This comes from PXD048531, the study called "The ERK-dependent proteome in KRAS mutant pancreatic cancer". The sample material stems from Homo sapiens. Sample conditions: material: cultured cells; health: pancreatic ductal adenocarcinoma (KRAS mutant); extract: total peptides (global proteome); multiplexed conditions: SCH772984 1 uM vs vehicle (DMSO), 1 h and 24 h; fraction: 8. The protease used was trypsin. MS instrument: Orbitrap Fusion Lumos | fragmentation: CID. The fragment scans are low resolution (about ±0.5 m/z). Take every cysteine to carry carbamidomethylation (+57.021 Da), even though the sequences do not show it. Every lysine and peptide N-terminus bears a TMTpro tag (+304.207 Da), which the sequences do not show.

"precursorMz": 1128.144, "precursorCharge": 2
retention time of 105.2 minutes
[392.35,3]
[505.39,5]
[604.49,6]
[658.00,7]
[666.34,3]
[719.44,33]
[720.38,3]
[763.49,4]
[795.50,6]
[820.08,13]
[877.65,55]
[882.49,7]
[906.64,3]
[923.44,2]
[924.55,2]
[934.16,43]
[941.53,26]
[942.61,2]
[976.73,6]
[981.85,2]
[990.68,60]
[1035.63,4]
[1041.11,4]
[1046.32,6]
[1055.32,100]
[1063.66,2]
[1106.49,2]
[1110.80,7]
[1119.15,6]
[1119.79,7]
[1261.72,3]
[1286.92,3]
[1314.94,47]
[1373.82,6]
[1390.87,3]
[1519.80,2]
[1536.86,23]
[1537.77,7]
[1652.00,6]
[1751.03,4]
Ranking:
1) SIVDYKPNLDLLEQ - almost certain, 99%
Formula: C90[13C]14H169N19[15N]4O31; Theoretical neutral mass: 2254.2706 Da; Share of listed intensity explained: 87%; Protein match: Alpha-actinin-4 (ACTN4, O43707); Measured neutral mass: 2254.273 Da; Specificity: one end was not made by the enzyme; Residues the ladder does not order: P7-N8
Explained peaks: b13 2+ at 1055.32, b12 2+ at 990.68, b10 2+ at 877.65, b6 at 1314.94, b11 2+ at 934.16, b4 at 719.44, y8 at 941.53, y10 at 1536.86, b9 2+ at 820.08, y10 isotope at 1537.77, b5 at 882.49, y9 at 1373.82, y11 at 1652.00, b3 at 604.49, p-H2O 2+ at 1119.15, b2 at 505.39, b8 2+ at 763.49, y12 at 1751.03, b4 isotope at 720.38, b1 at 392.35, a6 at 1286.92, y8-H2O at 923.44, y8 isotope at 942.61, y10-NH3 at 1519.80